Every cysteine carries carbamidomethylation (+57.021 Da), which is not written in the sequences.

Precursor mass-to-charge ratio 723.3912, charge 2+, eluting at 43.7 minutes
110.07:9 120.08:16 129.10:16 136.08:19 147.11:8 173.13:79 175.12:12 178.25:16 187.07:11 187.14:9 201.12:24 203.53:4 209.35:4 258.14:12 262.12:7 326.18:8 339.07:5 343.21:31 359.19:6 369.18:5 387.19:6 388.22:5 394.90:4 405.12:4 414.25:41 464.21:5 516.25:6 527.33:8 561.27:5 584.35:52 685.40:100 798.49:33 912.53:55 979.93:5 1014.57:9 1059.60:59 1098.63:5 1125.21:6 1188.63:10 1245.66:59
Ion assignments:
- immonium F, 120.08
- a2, 173.13
- y1, 175.12
- internal GQ[Deamidated], 187.07
- b2, 201.12
- b3, 258.14
- internal FN, 262.12
- y3-NH3, 326.18
- y3, 343.21
- a4, 359.19
- b4-H2O, 369.18
- b4, 387.19
- y4, 414.25
- b5-H2O, 516.25
- y5, 527.33
- y6, 584.35
- y7, 685.40
- y8, 798.49
- y9, 912.53
- y10, 1059.60
- y11, 1188.63
- y12, 1245.66
Interpretation: SIGQ[Deamidated]FNLTGIAPAR
Estimated probability: 0.99
Mass error: +0.3 ppm | Bonds covered: 11 of 13 | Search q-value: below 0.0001 | Protein match: Chaperone protein DnaK (dnaK, A0A2G8I9B2) | Location: 448-461 | Protein's organism: Prevotella intermedia | Observed mass: 1444.768 Da | Order taken from the database: S1-I2, P12-A13

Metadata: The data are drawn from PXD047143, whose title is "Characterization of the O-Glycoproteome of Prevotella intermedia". Species sampled: Prevotella intermedia ATCC 25611 = DSM 20706. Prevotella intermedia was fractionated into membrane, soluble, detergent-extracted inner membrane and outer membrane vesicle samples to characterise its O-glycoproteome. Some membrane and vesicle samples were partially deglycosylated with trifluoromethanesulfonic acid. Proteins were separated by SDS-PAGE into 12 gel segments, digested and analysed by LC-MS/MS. Recorded for this sample: strain: ATCC 25611. The digesting enzyme was trypsin. MS instrument: Orbitrap Fusion Lumos.